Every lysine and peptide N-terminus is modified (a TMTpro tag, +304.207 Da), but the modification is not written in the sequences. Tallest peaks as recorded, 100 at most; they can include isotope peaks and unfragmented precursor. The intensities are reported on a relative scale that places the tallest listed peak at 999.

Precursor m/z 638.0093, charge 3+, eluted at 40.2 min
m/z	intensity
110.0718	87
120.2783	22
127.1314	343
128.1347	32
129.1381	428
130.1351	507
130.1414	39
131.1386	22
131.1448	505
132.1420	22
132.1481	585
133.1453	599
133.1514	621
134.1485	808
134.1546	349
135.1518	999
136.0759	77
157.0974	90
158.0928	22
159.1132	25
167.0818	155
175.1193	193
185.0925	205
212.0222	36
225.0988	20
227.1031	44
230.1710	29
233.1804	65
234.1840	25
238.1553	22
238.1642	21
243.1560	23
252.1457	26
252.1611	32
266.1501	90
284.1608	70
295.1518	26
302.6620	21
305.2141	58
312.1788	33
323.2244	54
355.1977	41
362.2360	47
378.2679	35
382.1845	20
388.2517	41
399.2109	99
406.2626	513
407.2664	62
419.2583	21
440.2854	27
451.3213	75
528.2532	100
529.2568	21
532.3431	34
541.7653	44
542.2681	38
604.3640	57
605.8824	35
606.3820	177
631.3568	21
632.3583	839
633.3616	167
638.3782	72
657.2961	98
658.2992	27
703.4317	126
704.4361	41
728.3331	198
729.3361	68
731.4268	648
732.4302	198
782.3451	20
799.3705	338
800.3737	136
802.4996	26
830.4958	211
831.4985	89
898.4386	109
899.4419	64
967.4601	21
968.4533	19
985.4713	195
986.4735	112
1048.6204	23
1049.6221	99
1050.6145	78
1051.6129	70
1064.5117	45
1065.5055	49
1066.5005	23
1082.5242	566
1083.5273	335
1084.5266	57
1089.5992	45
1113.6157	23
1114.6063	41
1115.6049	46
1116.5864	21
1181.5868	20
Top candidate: TPEVVPSVAAEESHR 99%
Modifications: only the fixed ones
Intensity explained: 90%
Backbone bonds with an ion: 13 of 14
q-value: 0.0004
Source protein: Ankyrin-2 (Ank2, Q8C8R3)
Position in protein: 2059-2073
Protein's organism: Mus musculus
Precursor neutral mass: 1911.006 Da
Ion assignments: 175.1193 (y1+), 312.1788 (y2+), 399.2109 (y3+), 528.2532 (y4+), 657.2961 (y5+), 728.3331 (y6+), 799.3705 (y7+), 898.4386 (y8+), 985.4713 (y9+), 1082.5242 (y10+), 541.7653 (y10++), 1181.5868 (y11+), 406.2626 (b1+), 632.3583 (b3+), 731.4268 (b4+), 830.4958 (b5+), 158.0928 (y1-NH3+), 295.1518 (y2-NH3+), 382.1845 (y3-NH3+), 782.3451 (y7-NH3+), 967.4601 (y9-H2O+), 1064.5117 (y10-H2O+), 1065.5055 (y10-NH3+), 378.2679 (a1+), 604.3640 (a3+), 703.4317 (a4+), 802.4996 (a5+), 157.0974 (int. PS-CO), 167.0818 (int. PS-H2O), 185.0925 (int. PS), 225.0988 (int. SH), 227.1031 (int. PE), 266.1501 (int. VPS-H2O), 284.1608 (int. VPS), 355.1977 (int. PSVA), 110.0718 (H immonium), 305.2141 (cleaved tag), 127.1314 (reporter), 128.1347 (reporter), 129.1381 (reporter), 130.1351 (reporter), 130.1414 (reporter), 131.1386 (reporter), 131.1448 (reporter), 132.1420 (reporter), 132.1481 (reporter), 133.1453 (reporter), 133.1514 (reporter), 134.1485 (reporter), 134.1546 (reporter), 135.1518 (reporter), 407.2664 (b1+ iso1), 529.2568 (y4+ iso1), 542.2681 (y10++ iso1), 633.3616 (b3+ iso1), 658.2992 (y5+ iso1), 704.4361 (a4+ iso1), 729.3361 (y6+ iso1), 732.4302 (b4+ iso1), 800.3737 (y7+ iso1), 831.4985 (b5+ iso1), 899.4419 (y8+ iso1), 986.4735 (y9+ iso1), 1066.5005 (y10-NH3+ iso1), 1083.5273 (y10+ iso1), 1084.5266 (y10+ iso2)

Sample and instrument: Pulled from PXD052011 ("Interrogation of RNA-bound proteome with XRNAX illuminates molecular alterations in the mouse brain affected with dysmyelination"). Species of origin: Mus musculus. Conditions of this sample: material: whole brain. The digesting enzyme was trypsin. The peptide ions were fragmented by HCD; the mass spectrometer was Q Exactive HF-X.